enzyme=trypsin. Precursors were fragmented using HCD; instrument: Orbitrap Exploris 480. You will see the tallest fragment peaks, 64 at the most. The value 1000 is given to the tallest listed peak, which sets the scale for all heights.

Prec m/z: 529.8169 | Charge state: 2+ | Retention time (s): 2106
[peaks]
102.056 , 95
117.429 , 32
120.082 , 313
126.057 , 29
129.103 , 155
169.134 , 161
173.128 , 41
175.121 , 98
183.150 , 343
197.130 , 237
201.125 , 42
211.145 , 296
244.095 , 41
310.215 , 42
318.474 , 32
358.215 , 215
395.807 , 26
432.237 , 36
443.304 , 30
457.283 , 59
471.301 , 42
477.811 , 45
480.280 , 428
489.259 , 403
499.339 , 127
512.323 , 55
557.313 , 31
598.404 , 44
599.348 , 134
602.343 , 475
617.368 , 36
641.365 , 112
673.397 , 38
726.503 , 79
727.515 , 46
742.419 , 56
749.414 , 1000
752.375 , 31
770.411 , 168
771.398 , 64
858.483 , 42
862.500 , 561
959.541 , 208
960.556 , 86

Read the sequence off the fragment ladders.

Neutral precursor mass: 1057.619 Da, from m/z 529.8169 at charge 2+.

The y-ion series, read from the C-terminus, with a start of 19.018 (water plus a proton):
y1 175.121: +156.103 = R
y3 432.237: +257.116 = a gap (could be A + W, or E + Q, in either order)
y4 489.259: +57.022 = G
y5 602.343: +113.084 = L/I
y6 749.414: +147.071 = F
y7 862.500: +113.086 = L/I
y8 959.541: +97.041 = P
Last y ion to MH+: 99.09 = V

b ladder, starting at 1.007 for a proton, read from the N-terminus:
b2 197.130: +196.123 = a gap (could be P + V, in either order)
b3 310.215: +113.085 = L/I
b4 457.283: +147.068 = F

Putting the steps together: VPLFLG{257.116}R. This is not a full sequence. Mass does not tell L from I, so L stands for either.

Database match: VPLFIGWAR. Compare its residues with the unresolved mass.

WA accounts for the 257.116 gap (calc. 257.116).
The whole peptide comes to 1057.607 Da, against 1057.619 measured.

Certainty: very high, 99%
Assignments: 120.08 Imm-F, 169.13 a2, 175.12 y1, 183.15 internal PL-CO, 197.13 b2, 211.15 internal PL, 310.22 b3, 358.22 internal PLF, 432.24 y3, 457.28 b4, 471.30 internal PLFI, 480.28 y8++, 489.26 y4, 602.34 y5, 749.41 y6, 862.50 y7, 959.54 y8